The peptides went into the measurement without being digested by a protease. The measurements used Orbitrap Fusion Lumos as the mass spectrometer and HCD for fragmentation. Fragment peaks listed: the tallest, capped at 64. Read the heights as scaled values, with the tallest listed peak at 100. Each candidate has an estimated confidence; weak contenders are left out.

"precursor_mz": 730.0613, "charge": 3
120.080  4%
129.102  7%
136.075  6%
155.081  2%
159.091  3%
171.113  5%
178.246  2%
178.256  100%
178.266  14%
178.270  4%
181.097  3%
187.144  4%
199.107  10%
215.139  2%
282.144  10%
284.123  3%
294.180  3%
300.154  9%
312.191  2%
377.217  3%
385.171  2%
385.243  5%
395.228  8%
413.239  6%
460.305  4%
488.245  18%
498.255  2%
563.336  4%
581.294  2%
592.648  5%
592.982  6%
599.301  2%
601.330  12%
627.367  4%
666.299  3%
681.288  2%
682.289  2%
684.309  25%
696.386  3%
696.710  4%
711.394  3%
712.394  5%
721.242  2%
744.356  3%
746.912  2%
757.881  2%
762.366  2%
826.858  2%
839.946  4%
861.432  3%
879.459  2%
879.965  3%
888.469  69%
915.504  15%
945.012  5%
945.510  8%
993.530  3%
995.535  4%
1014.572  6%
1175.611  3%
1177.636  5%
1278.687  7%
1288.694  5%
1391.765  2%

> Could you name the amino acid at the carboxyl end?
S, that is, serine.

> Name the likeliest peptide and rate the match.
TPTLPGETLTYVWKIPERS
Est. probability: 99%

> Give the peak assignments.
488.245 = y4 | 601.330 = y5 | 915.504 = y7 | 1014.572 = y8 | 1177.636 = y9 | 1278.687 = y10 | 1391.765 = y11 | 696.386 = y11 2+ | 746.912 = y12 2+ | 839.946 = y14 2+ | 888.469 = y15 2+ | 945.012 = y16 2+ | 995.535 = y17 2+ | 199.107 = b2 | 300.154 = b3 | 413.239 = b4 | 712.394 = y6-NH3 | 879.459 = y15-H2O 2+ | 879.965 = y15-NH3 2+ | 181.097 = b2-H2O | 282.144 = b3-H2O | 395.228 = b4-H2O | 993.530 = b10-H2O | 171.113 = a2 | 385.243 = a4 | 155.081 = int. PG | 187.144 = int. TL-CO | 215.139 = int. TL | 284.123 = int. PGE | 294.180 = int. PTL-H2O | 312.191 = int. PTL | 385.171 = int. PGET | 498.255 = int. PGETL | 599.301 = int. PGETLT | 136.075 = Imm-Y | 159.091 = Imm-W | 945.510 = y16 2+ M+1

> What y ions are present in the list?
y4, y5, y7, y8, y9, y10, y11, y12, y14, y15, y16 and y17.

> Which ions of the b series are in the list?
b2, b3 and b4.

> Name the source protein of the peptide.
Ceruloplasmin (CP, P00450), residues 847 to 865.